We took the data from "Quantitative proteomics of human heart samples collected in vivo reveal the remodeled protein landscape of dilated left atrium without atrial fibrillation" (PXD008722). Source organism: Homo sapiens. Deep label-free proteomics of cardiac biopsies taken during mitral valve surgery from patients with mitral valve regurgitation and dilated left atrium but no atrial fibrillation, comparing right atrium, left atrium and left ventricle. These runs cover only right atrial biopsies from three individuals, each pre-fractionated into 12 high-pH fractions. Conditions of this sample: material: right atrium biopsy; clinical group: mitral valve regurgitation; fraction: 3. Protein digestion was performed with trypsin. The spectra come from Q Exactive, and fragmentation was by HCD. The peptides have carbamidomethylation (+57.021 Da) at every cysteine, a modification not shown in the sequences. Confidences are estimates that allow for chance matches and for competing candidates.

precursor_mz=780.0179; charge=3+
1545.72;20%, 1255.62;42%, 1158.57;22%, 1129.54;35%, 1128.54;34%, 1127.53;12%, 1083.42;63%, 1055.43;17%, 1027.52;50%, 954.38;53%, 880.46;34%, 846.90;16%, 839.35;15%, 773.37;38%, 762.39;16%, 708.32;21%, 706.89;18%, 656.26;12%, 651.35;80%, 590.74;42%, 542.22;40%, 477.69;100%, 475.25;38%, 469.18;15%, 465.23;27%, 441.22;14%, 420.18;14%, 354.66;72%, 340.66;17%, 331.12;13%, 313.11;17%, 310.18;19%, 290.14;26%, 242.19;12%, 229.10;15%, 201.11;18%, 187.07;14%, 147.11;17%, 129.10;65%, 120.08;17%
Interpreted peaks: 147.11 y1 +K; 310.18 y2 +Y; 441.22 y3 +M; 651.35 y5 +PL; 880.46 y7 +TQ; 1027.52 y8 +F; 1158.57 y9 +M; 1255.62 y10 +P; 465.23 b4; 290.14 b5(2+) +N; 708.32 b6 +E; 354.66 b6(2+); 839.35 b7 +M; 420.18 b7(2+); 954.38 b8 +D; 477.69 b8(2+); 1083.42 b9 +E; 542.22 b9(2+); 590.74 b10(2+) +P; 656.26 b11(2+) +M; 129.10 y1-18; 762.39 y6-17; 469.18 b8-17(2+); 1055.43 a9; 201.11 internal PM-28; 229.10 internal PM; 120.08 imm. F
Likeliest peptide: RNGHNEMDEPMFTQPLMYK, probability 0.99
Modified residues: none
Backbone bonds with an ion: 13 of 18
Source protein: 2-oxoglutarate dehydrogenase complex component E1 (OGDH, Q02218)
Residues: 510-528
Species: Homo sapiens
Measured neutral mass: 2337.032 Da